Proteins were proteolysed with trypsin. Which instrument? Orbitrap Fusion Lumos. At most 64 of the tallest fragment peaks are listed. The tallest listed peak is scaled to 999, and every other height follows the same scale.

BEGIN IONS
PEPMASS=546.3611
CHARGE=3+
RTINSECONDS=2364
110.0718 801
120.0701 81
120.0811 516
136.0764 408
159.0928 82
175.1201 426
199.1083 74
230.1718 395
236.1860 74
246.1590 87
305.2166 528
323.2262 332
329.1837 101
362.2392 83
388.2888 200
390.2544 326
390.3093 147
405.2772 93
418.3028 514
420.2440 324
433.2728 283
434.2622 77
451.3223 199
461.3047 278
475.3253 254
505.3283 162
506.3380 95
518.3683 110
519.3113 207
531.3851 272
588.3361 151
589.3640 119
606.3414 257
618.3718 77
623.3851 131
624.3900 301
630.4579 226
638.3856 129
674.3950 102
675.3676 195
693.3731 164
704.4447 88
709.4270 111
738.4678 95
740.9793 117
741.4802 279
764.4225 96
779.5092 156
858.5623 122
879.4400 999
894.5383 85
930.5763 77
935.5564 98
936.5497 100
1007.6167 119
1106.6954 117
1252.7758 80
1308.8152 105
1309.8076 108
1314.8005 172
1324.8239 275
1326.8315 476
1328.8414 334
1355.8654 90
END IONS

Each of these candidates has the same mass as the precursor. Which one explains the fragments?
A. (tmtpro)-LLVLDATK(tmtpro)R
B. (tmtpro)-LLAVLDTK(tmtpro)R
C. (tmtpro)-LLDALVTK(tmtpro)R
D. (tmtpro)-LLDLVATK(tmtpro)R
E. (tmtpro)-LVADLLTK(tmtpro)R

The answer is A, (tmtpro)-LLVLDATK(tmtpro)R.

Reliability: almost certain
Fragment matches:
y(1)	175.1201
y(4)	779.5092
y(4)++	390.2544
y(5)	894.5383
y(6)	1007.6167
y(7)	1106.6954
b(1)	418.3028
b(2)	531.3851
b(3)	630.4579
b(5)	858.5623
a(1)	390.3093
intact tag	305.2166